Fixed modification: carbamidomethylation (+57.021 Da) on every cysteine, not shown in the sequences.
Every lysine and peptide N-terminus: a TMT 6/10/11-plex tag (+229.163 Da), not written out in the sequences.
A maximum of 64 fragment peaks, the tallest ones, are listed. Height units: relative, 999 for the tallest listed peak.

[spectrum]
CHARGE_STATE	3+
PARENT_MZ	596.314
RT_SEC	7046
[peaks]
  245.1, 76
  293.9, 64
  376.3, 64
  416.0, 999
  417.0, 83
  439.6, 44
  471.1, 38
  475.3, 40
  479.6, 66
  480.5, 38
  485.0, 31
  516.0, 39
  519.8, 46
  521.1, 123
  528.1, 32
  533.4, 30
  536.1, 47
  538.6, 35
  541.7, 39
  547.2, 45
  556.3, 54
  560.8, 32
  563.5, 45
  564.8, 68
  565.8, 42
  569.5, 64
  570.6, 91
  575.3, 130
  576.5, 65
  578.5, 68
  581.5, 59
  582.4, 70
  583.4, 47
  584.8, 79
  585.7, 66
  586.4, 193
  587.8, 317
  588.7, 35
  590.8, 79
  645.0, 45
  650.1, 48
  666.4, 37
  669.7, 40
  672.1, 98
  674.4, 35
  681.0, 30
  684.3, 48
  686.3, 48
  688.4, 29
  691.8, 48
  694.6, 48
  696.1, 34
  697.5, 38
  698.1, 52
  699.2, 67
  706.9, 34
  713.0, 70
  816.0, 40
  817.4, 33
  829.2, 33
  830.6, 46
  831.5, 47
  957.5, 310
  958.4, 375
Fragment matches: 376.3 = y1, 586.4 = y3, 830.6 = y5, 416.0 = y5++, 958.4 = y6, 666.4 = b3, 957.5 = b5
Top hit: ECFYQPM(ox)PLK
Conf.: 0.99
Modifications: oxidation on M7 | Molecular formula: C76[13C]8H129N15[15N]2O21S2 | Calculated mass: 1785.9199 Da | Intensity explained: 38% | Backbone bonds with an ion: 5 of 9 | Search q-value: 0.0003 | Precursor neutral mass: 1785.920 Da | Stretches of unproven order: E1-F3, P6-M7, P8-L9

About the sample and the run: The sample material stems from Mus musculus. Experimental condition: strain: NIH3T3; material: cell lysate; extract: biotinylated 20(S)-hydroxycholesterol probe pulldown; method: TMT6plex labelling, real-time search. Protein cleavage by trypsin. Fragmentation: CID. Fragment masses are of low resolution, good to about 0.5 m/z.